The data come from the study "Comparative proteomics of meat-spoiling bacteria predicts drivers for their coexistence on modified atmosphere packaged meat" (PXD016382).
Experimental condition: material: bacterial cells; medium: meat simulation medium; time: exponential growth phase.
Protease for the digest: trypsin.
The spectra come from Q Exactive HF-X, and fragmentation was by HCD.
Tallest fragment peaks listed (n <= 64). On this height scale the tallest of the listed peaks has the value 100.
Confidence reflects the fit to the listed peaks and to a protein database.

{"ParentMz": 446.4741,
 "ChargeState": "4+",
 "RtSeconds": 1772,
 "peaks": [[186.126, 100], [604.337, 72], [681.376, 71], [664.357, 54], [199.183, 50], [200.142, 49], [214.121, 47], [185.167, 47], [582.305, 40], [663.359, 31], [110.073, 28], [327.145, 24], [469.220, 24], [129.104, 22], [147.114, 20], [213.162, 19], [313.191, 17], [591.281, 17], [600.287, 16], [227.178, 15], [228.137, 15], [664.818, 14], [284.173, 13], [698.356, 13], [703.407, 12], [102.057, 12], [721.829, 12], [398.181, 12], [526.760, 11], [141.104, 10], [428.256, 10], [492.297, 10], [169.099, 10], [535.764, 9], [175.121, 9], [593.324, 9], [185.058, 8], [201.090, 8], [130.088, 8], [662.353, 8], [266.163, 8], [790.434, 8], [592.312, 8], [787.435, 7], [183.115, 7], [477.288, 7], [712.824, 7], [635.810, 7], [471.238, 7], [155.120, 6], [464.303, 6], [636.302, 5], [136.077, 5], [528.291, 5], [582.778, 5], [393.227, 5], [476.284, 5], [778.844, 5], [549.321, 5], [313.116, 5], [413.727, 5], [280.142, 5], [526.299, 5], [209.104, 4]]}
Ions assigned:
y1 +K: 147.114
y2 +H: 284.173
y4 +EI: 526.299
y6 +GD: 698.356
y7++ +K: 413.727
y8++ +D: 471.238
y9++ +E: 535.764
y10++ +E: 600.287
y11++ +A: 635.810
y13++ +N[+0.9840]G: 721.829
y14++ +N: 778.844
b2 +LL: 227.178
y1-H2O: 129.104
y1-NH3: 130.088
y2-H2O: 266.163
y9-H2O++: 526.760
y10-H2O++: 591.281
y13-H2O++: 712.824
a2: 199.183
imm E: 102.057
imm H: 110.073
Proposed sequence: LLNN[+0.9840]GAEEDKGDEIHK
Match probability: 75%
Neutral mass: 1781.867 Da